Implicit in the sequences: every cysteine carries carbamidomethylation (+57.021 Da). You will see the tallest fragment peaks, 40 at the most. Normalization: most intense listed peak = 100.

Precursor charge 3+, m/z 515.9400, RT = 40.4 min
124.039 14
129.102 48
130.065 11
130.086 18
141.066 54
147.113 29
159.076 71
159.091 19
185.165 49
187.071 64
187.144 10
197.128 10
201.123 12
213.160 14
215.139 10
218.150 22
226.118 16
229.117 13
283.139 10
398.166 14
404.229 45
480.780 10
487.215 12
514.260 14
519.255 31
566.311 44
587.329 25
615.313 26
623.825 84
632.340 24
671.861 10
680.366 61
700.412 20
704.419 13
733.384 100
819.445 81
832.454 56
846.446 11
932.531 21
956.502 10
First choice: GEIDGNKVTLDWAK
ID confidence: 0.90
Runners-up: none found
Modifications: none | Chemical formula: C68H108N18O23 | Calculated monoisotopic mass: 1544.7835 Da | Precursor mass error: +9.5 ppm | Share of listed intensity explained: 67% | Backbone bonds with an ion: 11 of 13 | Protein: Nucleolin (NCL, P19338) | Measured neutral mass: 1544.798 Da | Order not shown by the fragments: G1-E2, G5-N6
Marked peaks:
mz,ion
129.102,y1-H2O
130.086,y1-NH3
147.113,y1
159.076,a2
159.091,imm W
187.071,b2
187.144,int(TL-CO)
197.128,int(TL-H2O)
201.123,y2-NH3
215.139,int(TL)
218.150,y2
229.117,int(ID)
404.229,y3
480.780,y8²⁺
519.255,y4
566.311,y10²⁺
615.313,y5-NH3
623.825,y11²⁺
632.340,y5
680.366,y12²⁺
733.384,y6
832.454,y7

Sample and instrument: In terms of species, the sample is from Homo sapiens. Fragmentation method: HCD.